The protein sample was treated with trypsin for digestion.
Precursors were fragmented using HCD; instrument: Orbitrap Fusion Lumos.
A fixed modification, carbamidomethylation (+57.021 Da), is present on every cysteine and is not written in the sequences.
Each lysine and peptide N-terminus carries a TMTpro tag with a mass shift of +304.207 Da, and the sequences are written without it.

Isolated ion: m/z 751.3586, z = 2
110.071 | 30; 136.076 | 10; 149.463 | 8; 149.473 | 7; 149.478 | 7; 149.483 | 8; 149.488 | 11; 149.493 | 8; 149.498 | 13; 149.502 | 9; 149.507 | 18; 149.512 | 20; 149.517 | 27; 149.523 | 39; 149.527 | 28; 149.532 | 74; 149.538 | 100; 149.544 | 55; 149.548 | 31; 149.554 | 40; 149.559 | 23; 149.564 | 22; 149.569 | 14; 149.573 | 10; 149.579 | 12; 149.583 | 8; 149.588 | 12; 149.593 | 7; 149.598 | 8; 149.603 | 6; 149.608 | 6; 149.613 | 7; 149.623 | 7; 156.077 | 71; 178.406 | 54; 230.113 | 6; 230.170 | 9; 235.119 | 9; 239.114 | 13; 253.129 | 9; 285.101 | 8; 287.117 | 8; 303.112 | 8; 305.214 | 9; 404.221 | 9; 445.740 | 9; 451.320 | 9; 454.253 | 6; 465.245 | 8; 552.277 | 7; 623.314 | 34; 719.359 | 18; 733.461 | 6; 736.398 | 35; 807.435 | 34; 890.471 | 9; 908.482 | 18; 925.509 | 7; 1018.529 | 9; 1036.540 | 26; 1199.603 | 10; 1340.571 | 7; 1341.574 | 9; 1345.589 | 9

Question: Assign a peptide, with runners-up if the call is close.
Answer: CSALATQYM[+15.9949]H
Est. probability: 99%

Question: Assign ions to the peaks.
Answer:
  156.08 y1
  736.40 b4
  623.31 b3
  807.44 b5
  110.07 Imm-H
  1036.54 b7
  719.36 precursor-CH4SO++
  908.48 b6
  239.11 y2-CH4SO
  136.08 Imm-Y
  1199.60 b8
  1018.53 b7-H2O
  890.47 b6-H2O
  305.21 cleaved tag
  303.11 y2
  285.10 y2-H2O
  465.25 b1
  552.28 b2

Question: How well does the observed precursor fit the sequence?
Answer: The calculated m/z is 751.3586, so the error is 0.0 ppm.